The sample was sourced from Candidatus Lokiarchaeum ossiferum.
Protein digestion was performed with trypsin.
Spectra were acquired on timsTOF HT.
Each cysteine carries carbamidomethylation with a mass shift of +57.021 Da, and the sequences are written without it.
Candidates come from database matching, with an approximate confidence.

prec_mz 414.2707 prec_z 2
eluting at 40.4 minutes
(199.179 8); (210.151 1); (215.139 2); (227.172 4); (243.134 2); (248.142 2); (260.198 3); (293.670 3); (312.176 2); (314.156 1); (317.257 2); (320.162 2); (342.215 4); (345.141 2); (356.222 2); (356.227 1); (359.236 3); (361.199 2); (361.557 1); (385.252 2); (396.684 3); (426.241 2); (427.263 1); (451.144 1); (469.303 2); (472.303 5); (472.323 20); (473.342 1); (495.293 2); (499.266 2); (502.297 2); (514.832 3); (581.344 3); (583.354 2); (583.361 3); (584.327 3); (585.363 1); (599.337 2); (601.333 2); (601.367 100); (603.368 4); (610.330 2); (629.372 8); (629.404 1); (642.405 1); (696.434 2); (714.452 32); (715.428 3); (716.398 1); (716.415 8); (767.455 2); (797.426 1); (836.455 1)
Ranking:
#1 IIEILAR (prob. 0.90)
Mods: none; Elemental formula: C38H70N10O10; Error: -1.0 ppm; Explained intensity: 66%; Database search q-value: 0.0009; Protein match: Phosphoglucomutase/phosphomannomutase (NEF87_004030, A0ABY6HW59); Position in protein: 354-360; Organism: Candidatus Lokiarchaeum; Neutral mass: 826.527 Da; Order not fixed by the main ion series: L5-R7
Labelled peaks: 359.236 is y3 | 472.323 is y4 | 601.367 is y5 | 714.452 is y6 | 227.172 is b2 | 356.222 is b3 | 469.303 is b4 | 342.215 is y3-NH3 | 583.354 is y5-H2O | 696.434 is y6-H2O | 199.179 is a2 | 215.139 is int(IE-CO) | 243.134 is int(IE)